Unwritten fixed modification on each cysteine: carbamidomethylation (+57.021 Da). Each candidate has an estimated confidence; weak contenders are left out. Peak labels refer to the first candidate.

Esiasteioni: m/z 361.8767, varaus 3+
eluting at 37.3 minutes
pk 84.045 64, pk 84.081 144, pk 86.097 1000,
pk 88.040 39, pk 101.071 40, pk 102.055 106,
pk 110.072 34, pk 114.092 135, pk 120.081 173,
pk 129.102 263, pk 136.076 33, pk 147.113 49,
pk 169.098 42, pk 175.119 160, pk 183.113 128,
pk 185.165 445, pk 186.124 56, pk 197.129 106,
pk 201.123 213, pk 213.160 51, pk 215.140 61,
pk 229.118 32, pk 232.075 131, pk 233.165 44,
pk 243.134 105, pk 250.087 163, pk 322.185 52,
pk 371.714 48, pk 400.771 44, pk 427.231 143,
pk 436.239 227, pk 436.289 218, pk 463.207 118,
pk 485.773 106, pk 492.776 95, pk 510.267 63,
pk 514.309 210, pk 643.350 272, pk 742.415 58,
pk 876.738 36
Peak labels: 84.045 imm. E-H2O, 84.081 imm. K-NH3, 86.097 imm. L/I, 102.055 imm. E, 129.102 y1-H2O+, 147.113 y1+, 185.165 a2+, 186.124 y2-H2O+, 201.123 internal EV-CO, 213.160 b2+, 215.140 internal IE-CO, 229.118 internal EV, 243.134 internal IE, 322.185 y6++, 371.714 y7++, 427.231 y8-H2O++, 436.239 y8++, 492.776 y9++, 514.309 y5+, 643.350 y6+, 742.415 y7+
First choice: VIEVEGPRGK
Chance of being right: 99%
Close rivals: none close
Formula: C47H82N14O15 | Share of listed intensity explained: 67% | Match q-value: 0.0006 | Residues the ladder does not order: G6-G9

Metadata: The sample analysed here came from Arabidopsis thaliana. Sample conditions: strain: Col-0; material: flower buds. Proteolysis was carried out with trypsin. For these measurements the instrument was Q Exactive.